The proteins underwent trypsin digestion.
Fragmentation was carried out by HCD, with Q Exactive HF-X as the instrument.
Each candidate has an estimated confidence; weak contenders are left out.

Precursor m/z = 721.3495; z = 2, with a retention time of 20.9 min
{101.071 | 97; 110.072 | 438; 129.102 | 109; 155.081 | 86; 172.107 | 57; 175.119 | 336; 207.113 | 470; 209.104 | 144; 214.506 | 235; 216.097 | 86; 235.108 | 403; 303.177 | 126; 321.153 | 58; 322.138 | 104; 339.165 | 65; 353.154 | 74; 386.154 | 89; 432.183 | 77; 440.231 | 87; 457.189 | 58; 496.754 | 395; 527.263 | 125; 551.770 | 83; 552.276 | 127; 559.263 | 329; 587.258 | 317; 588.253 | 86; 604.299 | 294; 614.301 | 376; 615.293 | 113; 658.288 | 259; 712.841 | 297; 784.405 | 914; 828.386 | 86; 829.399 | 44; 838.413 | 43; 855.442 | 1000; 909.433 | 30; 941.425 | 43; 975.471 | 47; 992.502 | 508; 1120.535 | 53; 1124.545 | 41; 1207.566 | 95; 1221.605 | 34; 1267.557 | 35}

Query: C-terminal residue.
Arginine, i.e. R.

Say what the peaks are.
- 175.119: y1 +R
- 303.177: y2 +Q
- 440.231: y3 +H
- 527.263: y4 +S
- 614.301: y5 +S
- 784.405: y7 +GL
- 855.442: y8 +A
- 992.502: y9 +H
- 496.754: y9++
- 604.299: y11++ +SQ
- 235.108: b2 +SF
- 322.138: b3 +S
- 587.258: b5 +QH
- 658.288: b6 +A
- 838.413: y8-NH3
- 975.471: y9-NH3
- 551.770: y10-H2O++
- 552.276: y10-NH3++
- 432.183: b4-H2O
- 207.113: a2
- 559.263: a5
- 712.841: precursor-NH3++
- 209.104: internal HA
- 216.097: internal SQ
- 353.154: internal SQH
- 101.071: Q immonium
- 110.072: H immonium

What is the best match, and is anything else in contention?
- SFSQHAGLSSHQR (99%)

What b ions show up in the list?
b2, b3, b5 and b6.